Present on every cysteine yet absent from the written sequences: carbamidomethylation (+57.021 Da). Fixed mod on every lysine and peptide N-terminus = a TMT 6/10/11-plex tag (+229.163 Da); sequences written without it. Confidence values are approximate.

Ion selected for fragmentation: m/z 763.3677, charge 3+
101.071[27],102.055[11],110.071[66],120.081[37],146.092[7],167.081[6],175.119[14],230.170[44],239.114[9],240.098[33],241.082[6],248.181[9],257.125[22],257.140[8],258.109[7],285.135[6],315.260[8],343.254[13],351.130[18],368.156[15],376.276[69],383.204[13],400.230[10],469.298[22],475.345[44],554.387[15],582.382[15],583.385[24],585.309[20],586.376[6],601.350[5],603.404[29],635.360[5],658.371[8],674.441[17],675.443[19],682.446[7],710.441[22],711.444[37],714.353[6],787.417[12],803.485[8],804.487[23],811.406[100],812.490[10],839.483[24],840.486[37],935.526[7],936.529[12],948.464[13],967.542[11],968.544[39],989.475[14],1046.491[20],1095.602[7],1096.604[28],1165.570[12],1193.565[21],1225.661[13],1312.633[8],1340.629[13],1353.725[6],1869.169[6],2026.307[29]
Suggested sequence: LSGGGGESDGFFHPEGQPQR
Probability correct: 0.99
PTMs: only the fixed ones
Monoisotopic mass: 2287.0821 Da
Cleavages seen: 13 of 19
Organism: Homo sapiens
Measured neutral mass: 2287.081 Da
Annotated peaks: y(1) at 175.12, y(3) at 400.23, y(5) at 585.31, y(6) at 714.35, y(7) at 811.41, y(8) at 948.46, b(1) at 343.25, b(5) at 601.35, b(6) at 658.37, b(7) at 787.42, b(9) at 989.48, b(10) at 1046.49, b(11) at 1193.57, b(12) at 1340.63, y(3)-NH3 at 383.20, b(3)-H2O at 469.30, a(1) at 315.26, a(11) at 1165.57, a(12) at 1312.63, immonium Q at 101.07, immonium E at 102.06, immonium H at 110.07, immonium F at 120.08, whole tag at 230.17

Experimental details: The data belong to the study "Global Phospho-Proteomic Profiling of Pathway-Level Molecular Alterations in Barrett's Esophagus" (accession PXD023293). Sample: Homo sapiens. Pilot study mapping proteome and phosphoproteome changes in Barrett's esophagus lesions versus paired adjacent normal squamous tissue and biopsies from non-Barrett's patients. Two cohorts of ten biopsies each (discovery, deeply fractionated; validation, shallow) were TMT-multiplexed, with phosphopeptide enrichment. Experimental condition: material: esophageal biopsy; multiplexed: Barrett's esophagus, paired adjacent normal and non-Barrett's control biopsies. Proteolysis was carried out with trypsin. Measured on Q Exactive HF-X. Peaks come from MaxQuant's processed lists, in which most multiply charged fragments are given as 1+.